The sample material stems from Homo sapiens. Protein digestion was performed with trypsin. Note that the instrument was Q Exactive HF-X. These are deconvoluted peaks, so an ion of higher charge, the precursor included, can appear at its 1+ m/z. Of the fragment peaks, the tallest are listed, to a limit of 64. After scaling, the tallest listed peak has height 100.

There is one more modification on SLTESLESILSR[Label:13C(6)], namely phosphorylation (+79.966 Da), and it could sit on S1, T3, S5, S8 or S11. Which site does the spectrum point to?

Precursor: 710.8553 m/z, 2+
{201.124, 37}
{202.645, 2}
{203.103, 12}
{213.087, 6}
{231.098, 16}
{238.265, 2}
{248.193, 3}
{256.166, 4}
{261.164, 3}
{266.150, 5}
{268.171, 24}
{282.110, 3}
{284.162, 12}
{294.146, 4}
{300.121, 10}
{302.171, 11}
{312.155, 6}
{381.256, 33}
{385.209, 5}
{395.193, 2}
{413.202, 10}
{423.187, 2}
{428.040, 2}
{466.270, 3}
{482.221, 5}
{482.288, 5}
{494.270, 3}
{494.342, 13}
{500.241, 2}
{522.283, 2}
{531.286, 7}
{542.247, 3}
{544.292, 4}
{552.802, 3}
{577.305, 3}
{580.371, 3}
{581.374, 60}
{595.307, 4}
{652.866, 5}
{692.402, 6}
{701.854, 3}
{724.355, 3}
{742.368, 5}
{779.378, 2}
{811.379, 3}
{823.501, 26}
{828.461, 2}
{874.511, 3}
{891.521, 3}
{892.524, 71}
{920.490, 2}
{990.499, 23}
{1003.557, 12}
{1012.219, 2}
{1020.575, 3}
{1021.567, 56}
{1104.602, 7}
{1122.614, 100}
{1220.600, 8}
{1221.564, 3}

It sits on S5: SLTES[Phospho]LESILSR[Label:13C(6)]. The modification must be on S5, not on T3, to fit b(3) at 302.171 and y(8) at 990.499. The ions y(5) at 581.374 and y(7) at 823.501 fit S5 and not S8. b(2) at 201.124, b(3) at 302.171 and y(8) at 990.499: consistent with S5, not with S1.

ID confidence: 0.99
Ion assignments:
201.124 b(2)
203.103 internal TE-CO
213.087 internal TE-H2O
231.098 internal TE
268.171 y(2)
284.162 b(3)-H2O
302.171 b(3)
381.256 y(3)
413.202 b(4)-H2O
494.342 y(4)
500.241 b(5)-H3PO4
581.374 y(5)
692.402 y(6)-H2O
701.854 prec-H2O^2
742.368 b(7)-H3PO4
823.501 y(7)
892.524 y(8)-H3PO4
990.499 y(8)
1021.567 y(9)-H3PO4
1122.614 y(10)-H3PO4
1220.600 y(10)